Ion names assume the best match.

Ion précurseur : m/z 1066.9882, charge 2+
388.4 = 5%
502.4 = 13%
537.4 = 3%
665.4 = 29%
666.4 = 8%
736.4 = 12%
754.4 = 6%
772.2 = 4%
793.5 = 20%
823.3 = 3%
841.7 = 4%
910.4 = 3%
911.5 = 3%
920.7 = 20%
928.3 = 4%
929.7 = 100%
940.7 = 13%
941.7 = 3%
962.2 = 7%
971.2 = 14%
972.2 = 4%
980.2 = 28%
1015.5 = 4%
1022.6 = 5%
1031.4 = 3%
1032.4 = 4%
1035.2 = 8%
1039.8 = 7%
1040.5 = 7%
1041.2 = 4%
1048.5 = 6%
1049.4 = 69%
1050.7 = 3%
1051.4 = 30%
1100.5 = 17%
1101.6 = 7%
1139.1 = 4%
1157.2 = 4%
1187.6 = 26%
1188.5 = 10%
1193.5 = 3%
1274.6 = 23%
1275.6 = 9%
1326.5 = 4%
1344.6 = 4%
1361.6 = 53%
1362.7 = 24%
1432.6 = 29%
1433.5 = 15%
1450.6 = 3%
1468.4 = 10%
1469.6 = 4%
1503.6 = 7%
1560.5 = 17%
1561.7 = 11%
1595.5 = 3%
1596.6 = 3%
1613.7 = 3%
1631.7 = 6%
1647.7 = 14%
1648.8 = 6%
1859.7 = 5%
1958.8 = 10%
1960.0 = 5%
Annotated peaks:
* 388.4 = y3
* 502.4 = y4
* 665.4 = y5
* 666.4 = y5 isotope
* 754.4 = b9-H2O
* 793.5 = y6
* 928.3 = b11-H2O
* 929.7 = y17++
* 940.7 = y7
* 941.7 = y7 isotope
* 971.2 = y18-H2O++
* 980.2 = y18++
* 1015.5 = b12-H2O
* 1100.5 = y8
* 1101.6 = y8 isotope
* 1187.6 = y9
* 1188.5 = y9 isotope
* 1193.5 = b13
* 1274.6 = y10
* 1275.6 = y10 isotope
* 1344.6 = y11-NH3
* 1361.6 = y11
* 1362.7 = y11 isotope
* 1432.6 = y12
* 1433.5 = y12 isotope
* 1450.6 = b15-H2O
* 1503.6 = y13
* 1560.5 = y14
* 1561.7 = y14 isotope
* 1613.7 = b16-H2O
* 1631.7 = b16
* 1647.7 = y15
* 1648.8 = y15 isotope
* 1859.7 = b18
* 1958.8 = b19 or y18
Candidates, best first:
1. SSTPLSGAASSSC(cam)FQYNNVR (prob. 0.99)
Chemical formula: C88H137N27O33S | Calculated mass: 2131.9593 Da | Share of listed intensity explained: 69% | Bond coverage: 16 of 19 | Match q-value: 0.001 | From protein: UBX domain-containing protein 7 (UBX7, P38349) | Taxon: Saccharomyces cerevisiae | Precursor neutral mass: 2131.962 Da

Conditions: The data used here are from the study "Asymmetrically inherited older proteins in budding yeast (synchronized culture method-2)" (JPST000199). The sample was obtained from Saccharomyces cerevisiae. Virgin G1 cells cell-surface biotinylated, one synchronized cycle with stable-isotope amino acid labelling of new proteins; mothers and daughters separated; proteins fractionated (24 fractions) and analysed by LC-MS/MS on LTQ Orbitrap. Conditions of this sample: run type: fraction series; material: daughter cells; time: one synchronized cell cycle from virgin G1 cells; fraction: 21. The proteins were cleaved with trypsin. What were the spectra measured on? LTQ Orbitrap. Expect fragment mass errors of up to 0.5 m/z.